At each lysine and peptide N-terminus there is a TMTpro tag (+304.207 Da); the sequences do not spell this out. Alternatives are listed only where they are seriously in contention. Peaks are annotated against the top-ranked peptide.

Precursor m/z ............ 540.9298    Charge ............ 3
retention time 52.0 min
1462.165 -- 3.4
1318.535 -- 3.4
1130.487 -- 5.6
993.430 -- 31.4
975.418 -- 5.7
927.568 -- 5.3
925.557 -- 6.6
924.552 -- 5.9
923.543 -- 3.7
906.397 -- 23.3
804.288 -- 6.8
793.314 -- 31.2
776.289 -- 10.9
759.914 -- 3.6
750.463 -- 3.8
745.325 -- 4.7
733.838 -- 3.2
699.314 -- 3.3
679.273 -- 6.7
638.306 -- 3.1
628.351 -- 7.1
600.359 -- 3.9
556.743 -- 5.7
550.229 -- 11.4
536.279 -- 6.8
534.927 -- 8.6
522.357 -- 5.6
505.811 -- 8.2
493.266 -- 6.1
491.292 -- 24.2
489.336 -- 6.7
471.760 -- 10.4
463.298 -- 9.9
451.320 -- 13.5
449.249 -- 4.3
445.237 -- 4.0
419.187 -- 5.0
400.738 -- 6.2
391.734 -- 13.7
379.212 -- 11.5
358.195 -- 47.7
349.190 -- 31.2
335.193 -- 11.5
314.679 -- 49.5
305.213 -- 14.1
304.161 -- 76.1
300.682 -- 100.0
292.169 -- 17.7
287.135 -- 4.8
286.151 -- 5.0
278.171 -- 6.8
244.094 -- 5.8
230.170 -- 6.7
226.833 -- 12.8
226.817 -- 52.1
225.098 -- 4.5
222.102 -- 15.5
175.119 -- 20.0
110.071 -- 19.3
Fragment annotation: 175.119 -> y1, 304.161 -> y2, 419.187 -> y3, 550.229 -> y4, 679.273 -> y5, 793.314 -> y6, 906.397 -> y7, 993.430 -> y8, 1130.487 -> y9, 491.292 -> b1, 628.351 -> b2, 314.679 -> b2^2+, 358.195 -> b3^2+, 471.760 -> b5^2+, 536.279 -> b6^2+, 286.151 -> y2-H2O, 287.135 -> y2-NH3, 776.289 -> y6-NH3, 975.418 -> y8-H2O, 556.743 -> y9-H2O^2+, 349.190 -> b3-H2O^2+, 463.298 -> a1, 600.359 -> a2, 534.927 -> parent-H2O^3+, 225.098 -> int(HS), 244.094 -> int(NE), 110.071 -> immonium H, 305.213 -> cleaved tag
Peptide: WHSLNEMDER (secure)
Mods: only the fixed ones; Chemical formula: C63[13C]7H106N18[15N]2O22S; Calculated mass: 1619.7687 Da; Precursor mass error: -0.7 ppm; Matched intensity: 57%; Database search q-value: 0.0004; Observed mass: 1619.768 Da; Order not shown by the fragments: none

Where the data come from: Material from Bdellovibrio bacteriovorus HD100 was analysed. The sample: strain: HD100 and K-12 MG1655; material: cell pellet; genotype: wild type; medium: Ca/HEPES buffer. Protease: trypsin. Source instrument: Orbitrap Fusion Lumos.